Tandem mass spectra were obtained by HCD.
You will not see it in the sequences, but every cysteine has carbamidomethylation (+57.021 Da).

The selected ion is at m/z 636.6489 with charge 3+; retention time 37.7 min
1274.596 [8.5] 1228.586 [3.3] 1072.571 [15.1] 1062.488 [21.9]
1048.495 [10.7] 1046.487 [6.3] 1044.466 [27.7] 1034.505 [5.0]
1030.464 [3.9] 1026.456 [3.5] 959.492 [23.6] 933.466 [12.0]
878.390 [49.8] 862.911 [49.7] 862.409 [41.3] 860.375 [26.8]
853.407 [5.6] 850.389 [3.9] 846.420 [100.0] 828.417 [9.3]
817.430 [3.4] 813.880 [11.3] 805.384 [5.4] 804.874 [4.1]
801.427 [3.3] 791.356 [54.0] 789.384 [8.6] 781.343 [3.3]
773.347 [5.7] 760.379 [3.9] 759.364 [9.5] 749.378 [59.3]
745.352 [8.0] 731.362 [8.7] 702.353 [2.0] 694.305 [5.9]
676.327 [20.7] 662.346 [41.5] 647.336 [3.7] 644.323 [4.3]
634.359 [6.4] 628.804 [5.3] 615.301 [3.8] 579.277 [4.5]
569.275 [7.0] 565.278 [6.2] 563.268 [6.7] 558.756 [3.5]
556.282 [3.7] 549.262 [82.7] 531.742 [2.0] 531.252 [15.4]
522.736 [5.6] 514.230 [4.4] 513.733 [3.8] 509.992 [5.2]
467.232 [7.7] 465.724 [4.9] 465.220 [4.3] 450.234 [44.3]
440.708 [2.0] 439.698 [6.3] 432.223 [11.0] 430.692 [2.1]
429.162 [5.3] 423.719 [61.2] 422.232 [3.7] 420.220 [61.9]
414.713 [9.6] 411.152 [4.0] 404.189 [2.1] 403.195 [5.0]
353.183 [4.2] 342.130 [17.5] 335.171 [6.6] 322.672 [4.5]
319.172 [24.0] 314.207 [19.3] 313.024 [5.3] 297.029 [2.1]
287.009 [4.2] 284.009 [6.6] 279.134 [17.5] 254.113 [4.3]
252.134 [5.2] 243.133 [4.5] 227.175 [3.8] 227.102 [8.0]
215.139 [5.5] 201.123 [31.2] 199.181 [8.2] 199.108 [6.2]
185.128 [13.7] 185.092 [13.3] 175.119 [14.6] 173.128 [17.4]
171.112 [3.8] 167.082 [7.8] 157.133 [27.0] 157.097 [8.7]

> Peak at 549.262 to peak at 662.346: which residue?
The residue matching the gap of 113.084 is leucine or isoleucine (L/I), residue mass 113.084.

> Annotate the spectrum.
175.119 = y1, 319.172 = y3, 420.220 = y4, 549.262 = y5, 662.346 = y6, 749.378 = y7, 423.719 = y8²⁺, 933.466 = y9, 467.232 = y9²⁺, 1048.495 = y10, 1274.596 = y12, 813.880 = y16²⁺, 862.409 = y17²⁺, 185.128 = b2, 634.359 = b7, 403.195 = y4-NH3, 531.252 = y5-H2O, 322.672 = y6-H2O²⁺, 731.362 = y7-H2O, 828.417 = y8-H2O, 414.713 = y8-H2O²⁺, 804.874 = y16-H2O²⁺, 853.407 = y17-H2O²⁺, 1228.586 = b13-H2O, 157.133 = a2, 157.097 = SP-CO internal, 167.082 = SP-H2O internal, 171.112 = PT-CO internal, 173.128 = SL-CO internal, 185.092 = SP internal, 199.108 = PT internal, 201.123 = SL internal, 215.139 = LE-CO internal, 227.102 = PE internal, 243.133 = LE internal, 252.134 = PPG internal, 342.130 = PED internal, 353.183 = PGPT internal, 429.162 = PEDS internal, 450.234 = PPGPT internal, 579.277 = PGPTPE internal, 862.911 = y17²⁺+i

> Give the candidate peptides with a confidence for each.
ALPPGPTPEDSPSLETGSR
Certainty: 99%
Close rivals: none close

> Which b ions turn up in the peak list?
b2 and b7.

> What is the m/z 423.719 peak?
m/z 423.719 is due to y8²⁺, that is, the last 8 residues (PSLETGSR), charge 2+.

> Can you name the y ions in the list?
y1, y3, y4, y5, y6, y7, y8, y9, y10, y12, y16 and y17.

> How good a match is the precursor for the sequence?
Computed m/z 636.6497, giving -1.2 ppm error.